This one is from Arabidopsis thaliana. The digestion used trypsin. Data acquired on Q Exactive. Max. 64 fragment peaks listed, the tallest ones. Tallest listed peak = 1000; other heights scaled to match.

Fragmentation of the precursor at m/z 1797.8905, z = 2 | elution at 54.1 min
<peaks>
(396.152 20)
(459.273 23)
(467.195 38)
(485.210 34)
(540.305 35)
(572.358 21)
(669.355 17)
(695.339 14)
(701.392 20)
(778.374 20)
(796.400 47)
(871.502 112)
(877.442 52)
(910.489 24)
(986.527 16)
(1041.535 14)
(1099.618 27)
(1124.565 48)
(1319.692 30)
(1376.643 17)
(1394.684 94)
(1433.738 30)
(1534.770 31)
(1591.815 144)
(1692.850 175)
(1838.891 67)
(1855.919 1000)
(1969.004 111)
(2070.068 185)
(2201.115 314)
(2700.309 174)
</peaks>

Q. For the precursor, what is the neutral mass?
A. 3593.766 Da [(m/z − 1.00728) × 2].

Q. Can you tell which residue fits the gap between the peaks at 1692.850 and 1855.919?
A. The two peaks differ by 163.069; this matches tyrosine (Y), residue mass 163.063.

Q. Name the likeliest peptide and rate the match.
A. (pyro)-QSQSAPLTVEEQIMTIYTGTNGYLDGLEIGQVR
ID confidence: 99%

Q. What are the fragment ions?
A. y4+ at 459.273, y5+ at 572.358, y6+ at 701.392, y8+ at 871.502, y9+ at 986.527, y10+ at 1099.618, y12+ at 1319.692, y13+ at 1433.738, y14+ at 1534.770, y15+ at 1591.815, y16+ at 1692.850, y17+ at 1855.919, y18+ at 1969.004, y19+ at 2070.068, y20+ at 2201.115, y24+ at 2700.309, b7+ at 695.339, b13+ at 1394.684, y17-NH3+ at 1838.891, b4-H2O+ at 396.152, b5-H2O+ at 467.195, b8-H2O+ at 778.374, b9-H2O+ at 877.442, b13-H2O+ at 1376.643, int PLTVE at 540.305

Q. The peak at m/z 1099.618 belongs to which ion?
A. m/z 1099.618 is labelled y10+, which refers to the last 10 residues (LDGLEIGQVR), charge 1+.

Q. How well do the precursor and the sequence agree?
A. Computed m/z 1797.8852, giving +2.9 ppm error.

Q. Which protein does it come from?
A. ATP synthase subunit alpha, chloroplastic (atpA, P56757), residues 423 to 455.